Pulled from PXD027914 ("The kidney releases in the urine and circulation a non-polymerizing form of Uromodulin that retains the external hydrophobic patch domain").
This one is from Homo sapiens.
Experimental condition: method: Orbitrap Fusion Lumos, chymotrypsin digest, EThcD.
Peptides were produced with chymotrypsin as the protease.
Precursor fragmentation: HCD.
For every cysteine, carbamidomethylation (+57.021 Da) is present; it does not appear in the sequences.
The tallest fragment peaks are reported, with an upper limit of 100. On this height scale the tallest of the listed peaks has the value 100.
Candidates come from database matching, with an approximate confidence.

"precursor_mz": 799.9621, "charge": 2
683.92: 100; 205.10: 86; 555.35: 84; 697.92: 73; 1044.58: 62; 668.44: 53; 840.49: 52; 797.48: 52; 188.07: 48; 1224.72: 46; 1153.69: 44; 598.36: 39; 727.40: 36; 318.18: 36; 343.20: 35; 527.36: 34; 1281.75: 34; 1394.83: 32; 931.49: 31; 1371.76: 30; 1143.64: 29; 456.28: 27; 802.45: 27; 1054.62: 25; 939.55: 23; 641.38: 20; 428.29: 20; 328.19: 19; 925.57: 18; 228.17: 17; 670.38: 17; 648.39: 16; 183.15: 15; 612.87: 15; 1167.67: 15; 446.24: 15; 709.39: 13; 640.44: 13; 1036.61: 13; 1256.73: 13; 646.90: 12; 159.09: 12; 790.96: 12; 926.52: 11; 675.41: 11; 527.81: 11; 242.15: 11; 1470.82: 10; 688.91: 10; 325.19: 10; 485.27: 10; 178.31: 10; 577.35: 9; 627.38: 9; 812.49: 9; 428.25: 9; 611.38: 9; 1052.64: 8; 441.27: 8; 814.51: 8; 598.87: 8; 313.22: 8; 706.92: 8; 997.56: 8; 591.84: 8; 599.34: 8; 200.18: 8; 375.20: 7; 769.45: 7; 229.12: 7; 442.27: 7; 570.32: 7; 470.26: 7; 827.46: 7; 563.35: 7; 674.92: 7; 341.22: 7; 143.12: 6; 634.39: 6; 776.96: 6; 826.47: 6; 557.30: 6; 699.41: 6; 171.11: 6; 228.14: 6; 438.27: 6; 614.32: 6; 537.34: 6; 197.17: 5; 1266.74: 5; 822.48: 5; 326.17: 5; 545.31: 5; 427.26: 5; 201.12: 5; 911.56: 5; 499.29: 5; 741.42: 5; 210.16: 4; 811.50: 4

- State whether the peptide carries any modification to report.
  No, none.

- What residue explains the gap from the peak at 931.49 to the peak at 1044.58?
  Observed 113.09, residue mass 113.08, matched to leucine or isoleucine (L/I).

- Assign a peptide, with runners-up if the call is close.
  1. KVDLVLEKEVAGLW: 99%

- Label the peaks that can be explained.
    205.10 y1
  318.18 y2
  375.20 y3
  446.24 y4
  545.31 y5
  802.45 y7
  931.49 y8
  1044.58 y9
  1143.64 y10
  1256.73 y11
  1371.76 y12
  1470.82 y13
  228.17 b2
  343.20 b3
  456.28 b4
  555.35 b5
  668.44 b6
  797.48 b7
  925.57 b8
  1054.62 b9
  527.81 b9++
  1153.69 b10
  577.35 b10++
  1224.72 b11
  612.87 b11++
  1281.75 b12
  641.38 b12++
  1394.83 b13
  697.92 b13++
  727.40 y13-NH3++
  210.16 b2-H2O
  325.19 b3-H2O
  326.17 b3-NH3
  438.27 b4-H2O
  537.34 b5-H2O
  1036.61 b9-H2O
  688.91 b13-H2O++
  200.18 a2
  428.29 a4
  527.36 a5
  640.44 a6
  790.96 precursor-H2O++
  143.12 int. VA-CO
  171.11 int. VA
  201.12 int. DL-CO
  228.14 int. VAG
  229.12 int. DL
  242.15 int. AGL
  328.19 int. VDL
  341.22 int. VAGL
  427.26 int. VDLV
  428.25 int. KEVA
  441.27 int. DLVL
  159.09 immonium W

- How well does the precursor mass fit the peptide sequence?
  theoretical_mz=799.9612; error=+1.1 ppm.